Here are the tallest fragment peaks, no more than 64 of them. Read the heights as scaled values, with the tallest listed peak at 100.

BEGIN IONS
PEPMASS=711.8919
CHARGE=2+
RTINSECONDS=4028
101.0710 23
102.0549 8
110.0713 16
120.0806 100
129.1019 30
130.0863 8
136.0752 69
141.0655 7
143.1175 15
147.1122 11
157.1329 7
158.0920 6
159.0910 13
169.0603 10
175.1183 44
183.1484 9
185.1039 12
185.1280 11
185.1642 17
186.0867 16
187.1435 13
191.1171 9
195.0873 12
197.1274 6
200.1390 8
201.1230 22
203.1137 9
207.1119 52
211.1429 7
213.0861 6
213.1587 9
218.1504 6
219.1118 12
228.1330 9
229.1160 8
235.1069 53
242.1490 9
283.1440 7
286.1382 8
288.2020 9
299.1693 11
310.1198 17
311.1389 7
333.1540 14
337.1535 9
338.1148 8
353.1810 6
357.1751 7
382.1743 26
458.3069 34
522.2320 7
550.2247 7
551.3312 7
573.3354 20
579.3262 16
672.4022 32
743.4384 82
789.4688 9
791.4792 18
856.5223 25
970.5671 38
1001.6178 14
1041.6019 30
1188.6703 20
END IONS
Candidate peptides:
#1 AYFANLAVDAVLR (prob. 0.99)
Molecular formula: C66H103N17O18 | Calculated mass: 1421.7667 Da | Mass error: +1.8 ppm | Matched intensity: 68% | Bonds covered: 10 of 12 | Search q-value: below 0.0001 | Protein's organism: Phaeodactylum tricornutum | Neutral mass: 1421.769 Da
Fragment assignments: 120.0806 (Imm-F); 136.0752 (Imm-Y); 157.1329 (internal-LA-28); 158.0920 (y1-17); 175.1183 (y1); 185.1280 (internal-LA); 185.1642 (internal-VL-28); 186.0867 (internal-AN); 191.1171 (internal-FA-28); 200.1390 (internal-NL-28); 207.1119 (a2); 213.1587 (internal-VL); 219.1118 (internal-FA); 228.1330 (internal-NL); 235.1069 (b2); 283.1440 (internal-YF-28); 286.1382 (internal-AVD); 288.2020 (y2); 299.1693 (internal-ANL); 311.1389 (internal-YF); 333.1540 (internal-FAN); 357.1751 (internal-AVDA); 382.1743 (b3); 458.3069 (y4); 550.2247 (b5-17); 573.3354 (y5); 672.4022 (y6); 743.4384 (y7); 856.5223 (y8); 970.5671 (y9); 1041.6019 (y10); 1188.6703 (y11)

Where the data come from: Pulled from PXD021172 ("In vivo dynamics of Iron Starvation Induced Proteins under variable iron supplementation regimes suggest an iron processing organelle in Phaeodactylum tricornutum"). Sample origin: Phaeodactylum tricornutum. The sample: material: cells. The sample was digested using trypsin. Data were collected on Q Exactive Plus.